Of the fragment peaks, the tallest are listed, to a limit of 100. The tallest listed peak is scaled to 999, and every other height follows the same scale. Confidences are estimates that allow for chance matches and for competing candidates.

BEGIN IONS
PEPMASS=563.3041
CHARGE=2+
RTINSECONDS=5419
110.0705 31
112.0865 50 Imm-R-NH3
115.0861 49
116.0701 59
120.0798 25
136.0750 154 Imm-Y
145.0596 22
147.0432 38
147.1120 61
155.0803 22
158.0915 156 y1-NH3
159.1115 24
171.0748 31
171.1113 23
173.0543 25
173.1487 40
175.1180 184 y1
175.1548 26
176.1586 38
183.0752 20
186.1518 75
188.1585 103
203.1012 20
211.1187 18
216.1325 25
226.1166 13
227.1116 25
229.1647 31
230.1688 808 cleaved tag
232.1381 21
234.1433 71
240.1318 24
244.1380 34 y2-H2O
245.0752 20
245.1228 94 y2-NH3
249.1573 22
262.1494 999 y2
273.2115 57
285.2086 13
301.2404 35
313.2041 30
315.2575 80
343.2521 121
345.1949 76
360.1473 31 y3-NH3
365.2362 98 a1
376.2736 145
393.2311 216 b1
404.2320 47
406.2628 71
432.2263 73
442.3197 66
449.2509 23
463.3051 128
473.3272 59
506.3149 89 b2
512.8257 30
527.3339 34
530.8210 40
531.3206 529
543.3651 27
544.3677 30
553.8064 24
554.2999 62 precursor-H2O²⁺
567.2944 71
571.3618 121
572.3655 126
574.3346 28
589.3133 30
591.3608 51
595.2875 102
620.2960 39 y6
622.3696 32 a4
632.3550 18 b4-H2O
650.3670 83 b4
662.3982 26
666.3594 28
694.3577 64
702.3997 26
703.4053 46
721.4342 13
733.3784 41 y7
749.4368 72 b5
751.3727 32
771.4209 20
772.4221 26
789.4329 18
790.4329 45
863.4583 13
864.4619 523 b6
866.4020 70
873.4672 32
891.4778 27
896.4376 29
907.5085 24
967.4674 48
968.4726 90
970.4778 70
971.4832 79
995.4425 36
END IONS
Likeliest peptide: [TMT6plex]-YLGSVDSR (prob. 0.99)
Elemental formula: C46[13C]4H81N12[15N]O16
Calculated mass: 1124.6029 Da
Matched intensity: 48%
Bonds covered: 6 of 7
Measured neutral mass: 1124.594 Da
Residues whose order the peaks leave open: G3-S4

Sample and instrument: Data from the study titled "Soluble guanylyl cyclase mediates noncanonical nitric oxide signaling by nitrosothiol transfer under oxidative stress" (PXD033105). Species in the dataset: Mus musculus and Rattus norvegicus. The peptides come from proteins digested with trypsin. The peptides were measured on Q Exactive HF.